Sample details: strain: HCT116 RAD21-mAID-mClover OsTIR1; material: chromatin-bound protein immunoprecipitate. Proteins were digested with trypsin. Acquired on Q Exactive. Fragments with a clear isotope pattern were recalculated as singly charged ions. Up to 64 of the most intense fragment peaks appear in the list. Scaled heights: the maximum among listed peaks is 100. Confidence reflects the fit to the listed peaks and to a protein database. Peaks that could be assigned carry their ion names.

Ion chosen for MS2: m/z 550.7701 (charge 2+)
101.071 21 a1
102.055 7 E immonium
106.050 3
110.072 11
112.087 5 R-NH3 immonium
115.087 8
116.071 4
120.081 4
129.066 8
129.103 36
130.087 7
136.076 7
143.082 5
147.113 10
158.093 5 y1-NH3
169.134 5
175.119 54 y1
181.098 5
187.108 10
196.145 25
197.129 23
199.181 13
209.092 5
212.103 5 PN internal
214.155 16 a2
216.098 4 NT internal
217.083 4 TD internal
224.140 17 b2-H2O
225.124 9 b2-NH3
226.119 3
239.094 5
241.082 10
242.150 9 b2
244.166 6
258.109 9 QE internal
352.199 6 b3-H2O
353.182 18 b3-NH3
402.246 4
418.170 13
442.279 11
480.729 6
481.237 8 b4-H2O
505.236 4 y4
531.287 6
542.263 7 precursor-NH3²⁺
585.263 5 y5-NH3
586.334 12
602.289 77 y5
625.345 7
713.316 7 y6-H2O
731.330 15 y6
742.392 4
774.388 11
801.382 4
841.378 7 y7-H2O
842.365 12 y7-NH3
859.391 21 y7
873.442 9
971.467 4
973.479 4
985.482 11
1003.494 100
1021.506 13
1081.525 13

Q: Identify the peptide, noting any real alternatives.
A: QLQEPNTDR
Match confidence: confident

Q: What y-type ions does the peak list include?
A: y1, y4, y5, y6 and y7.

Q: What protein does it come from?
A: Ribonuclease 3 (DROSHA, Q9NRR4), residues 1087 to 1095.